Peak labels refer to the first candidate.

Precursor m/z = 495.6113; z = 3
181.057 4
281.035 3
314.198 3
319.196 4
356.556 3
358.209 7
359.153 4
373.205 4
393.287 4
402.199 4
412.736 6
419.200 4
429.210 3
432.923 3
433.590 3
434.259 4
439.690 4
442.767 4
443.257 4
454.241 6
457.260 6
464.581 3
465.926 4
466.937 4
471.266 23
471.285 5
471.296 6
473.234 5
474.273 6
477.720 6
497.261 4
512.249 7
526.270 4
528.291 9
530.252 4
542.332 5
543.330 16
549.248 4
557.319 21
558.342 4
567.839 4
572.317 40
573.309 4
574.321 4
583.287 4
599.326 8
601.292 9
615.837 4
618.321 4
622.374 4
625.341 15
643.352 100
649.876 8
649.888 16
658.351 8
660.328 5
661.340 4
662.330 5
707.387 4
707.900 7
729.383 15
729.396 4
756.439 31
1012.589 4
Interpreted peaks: {"471.266": "y5", "572.317": "y6 +T", "643.352": "y7 +A", "756.439": "y8 +I", "442.767": "y9^2 +K", "1012.589": "y11 +GA", "557.319": "y12^2 +T", "649.876": "y14^2 +GK", "433.590": "y14^3", "707.387": "y15^2 +D", "473.234": "b5", "530.252": "b6 +G", "601.292": "b7 +A", "729.383": "b8 +K", "457.260": "b10^2 +IA", "454.241": "y5-NH3", "625.341": "y7-H2O", "434.259": "y9-NH3^2", "512.249": "b6-H2O", "583.287": "b7-H2O", "412.736": "b9-H2O^2", "358.209": "KTGA internal", "402.199": "DGKT internal"}
Leading candidate: ADGKTGAKIATPRGAA
Confidence: 99%
Close rivals: none in contention
Modified residues: none | Monoisotopic mass: 1483.8107 Da | Error: +0.9 ppm | Explained intensity: 62% | Backbone bonds with an ion: 10 of 15 | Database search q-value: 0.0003 | From protein: Microtubule-associated protein tau (Mapt, P10637) | Residues: 435-450 | Residues whose order the peaks leave open: G3-K4, P12-A16

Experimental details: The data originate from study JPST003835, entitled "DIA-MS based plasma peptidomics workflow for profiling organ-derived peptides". Organism of origin: Mus musculus. Recorded for this sample: material: kidney; extract: endogenous peptide extract. Undigested sample; no protease applied. Acquisition instrument: timsTOF HT.